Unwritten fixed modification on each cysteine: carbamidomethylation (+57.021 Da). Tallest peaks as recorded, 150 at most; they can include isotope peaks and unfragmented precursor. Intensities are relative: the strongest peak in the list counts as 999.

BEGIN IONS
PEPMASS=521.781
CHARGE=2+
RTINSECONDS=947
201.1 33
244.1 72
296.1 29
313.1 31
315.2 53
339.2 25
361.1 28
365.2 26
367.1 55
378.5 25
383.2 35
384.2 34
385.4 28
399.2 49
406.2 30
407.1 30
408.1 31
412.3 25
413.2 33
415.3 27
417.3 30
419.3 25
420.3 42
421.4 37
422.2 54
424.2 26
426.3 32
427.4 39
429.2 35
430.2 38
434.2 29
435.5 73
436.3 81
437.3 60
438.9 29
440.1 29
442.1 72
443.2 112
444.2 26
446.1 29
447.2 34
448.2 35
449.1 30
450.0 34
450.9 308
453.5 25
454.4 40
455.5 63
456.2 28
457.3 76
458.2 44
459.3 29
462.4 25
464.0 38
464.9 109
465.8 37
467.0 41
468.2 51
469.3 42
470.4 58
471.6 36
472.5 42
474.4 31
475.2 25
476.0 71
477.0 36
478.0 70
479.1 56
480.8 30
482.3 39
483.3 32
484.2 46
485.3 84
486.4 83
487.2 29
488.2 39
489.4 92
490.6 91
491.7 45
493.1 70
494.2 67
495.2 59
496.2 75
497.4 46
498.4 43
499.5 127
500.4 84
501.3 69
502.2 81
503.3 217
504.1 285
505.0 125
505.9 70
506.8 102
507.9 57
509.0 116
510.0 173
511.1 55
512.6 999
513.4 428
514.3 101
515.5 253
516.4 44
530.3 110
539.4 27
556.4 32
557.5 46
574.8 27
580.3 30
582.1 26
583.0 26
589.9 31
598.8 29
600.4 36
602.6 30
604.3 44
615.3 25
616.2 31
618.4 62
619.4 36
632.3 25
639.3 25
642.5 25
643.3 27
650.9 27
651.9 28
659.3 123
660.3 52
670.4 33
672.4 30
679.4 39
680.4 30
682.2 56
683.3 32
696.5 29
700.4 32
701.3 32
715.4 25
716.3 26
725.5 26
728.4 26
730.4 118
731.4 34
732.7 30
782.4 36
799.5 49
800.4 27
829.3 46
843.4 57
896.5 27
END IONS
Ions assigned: 244.1 (y2), 315.2 (y3), 443.2 (y4), 444.2 (y4 isotope), 485.3 (a5), 496.2 (b5-NH3), 512.6 (p-H2O 2+), 530.3 (y5), 659.3 (y6), 660.3 (y6 isotope), 728.4 (b7), 730.4 (y7), 731.4 (y7 isotope), 799.5 (b8), 800.4 (b8 isotope), 896.5 (b9)
Call: ALQAESQAPK - very high
Mods: none | Molecular formula: C44H75N13O16 | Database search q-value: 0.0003 | Cleavage: one end was not made by the enzyme

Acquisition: The sample: run type: standard; material: synthetic tryptic peptide pool. Note that the data were acquired on Orbitrap Fusion ETD with CID fragmentation. Fragment tolerance: 0.5 m/z. No biological sample was used; the peptides were synthesised.